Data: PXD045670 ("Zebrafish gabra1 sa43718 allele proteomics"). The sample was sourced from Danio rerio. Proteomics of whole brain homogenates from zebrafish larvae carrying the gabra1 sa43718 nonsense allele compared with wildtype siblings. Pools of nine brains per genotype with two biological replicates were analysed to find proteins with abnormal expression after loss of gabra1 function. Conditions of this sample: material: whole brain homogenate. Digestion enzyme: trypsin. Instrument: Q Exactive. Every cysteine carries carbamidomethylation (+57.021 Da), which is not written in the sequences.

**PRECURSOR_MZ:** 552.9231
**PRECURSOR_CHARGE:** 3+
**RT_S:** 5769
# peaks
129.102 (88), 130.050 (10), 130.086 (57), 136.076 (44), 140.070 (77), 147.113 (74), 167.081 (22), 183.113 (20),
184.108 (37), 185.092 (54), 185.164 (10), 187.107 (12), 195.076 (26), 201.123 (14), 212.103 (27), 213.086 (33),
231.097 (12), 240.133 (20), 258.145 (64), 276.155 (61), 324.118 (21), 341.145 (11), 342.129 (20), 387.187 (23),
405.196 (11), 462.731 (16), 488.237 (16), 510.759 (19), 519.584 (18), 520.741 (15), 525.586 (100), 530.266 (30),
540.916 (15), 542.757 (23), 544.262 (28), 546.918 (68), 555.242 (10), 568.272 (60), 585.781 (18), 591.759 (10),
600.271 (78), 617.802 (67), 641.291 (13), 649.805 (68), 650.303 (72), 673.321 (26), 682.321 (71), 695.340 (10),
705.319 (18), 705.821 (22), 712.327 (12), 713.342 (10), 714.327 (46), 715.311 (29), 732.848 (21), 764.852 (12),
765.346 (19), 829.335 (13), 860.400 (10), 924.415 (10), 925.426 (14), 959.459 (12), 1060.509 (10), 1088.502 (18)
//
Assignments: {"129.102": "y1-H2O", "600.271": "y9 2+", "147.113": "y1", "650.303": "y10 2+ isotope", "546.918": "prec-H2O 3+", "649.805": "y10 2+", "617.802": "y10-CH4SO 2+", "258.145": "y2-H2O", "276.155": "y2", "568.272": "y9-CH4SO 2+", "130.086": "y1-NH3", "714.327": "y11 2+", "136.076": "Imm-Y", "213.086": "b2-NH3", "544.262": "b9-H2O 2+", "212.103": "b2-H2O", "387.187": "y3-H2O", "542.757": "y8 2+", "705.821": "y11-H2O 2+ isotope", "732.848": "y12-CH4SO 2+", "342.129": "b3-NH3", "765.346": "y6-CH4SO", "510.759": "y8-CH4SO 2+", "705.319": "y11-H2O 2+", "1088.502": "b9-NH3", "462.731": "b8-H2O 2+", "488.237": "y4-CH4SO", "829.335": "y6", "641.291": "y10-NH3 2+", "764.852": "y12 2+", "231.097": "TE internal", "712.327": "b6-NH3", "341.145": "b3-H2O", "405.196": "y3", "591.759": "y9-NH3 2+", "555.242": "b5-H2O"}
Peptide: QTEVDRVNYM[Oxidation]EEK
Conf.: 99%
Precursor mass error: +0.8 ppm; Species: Danio rerio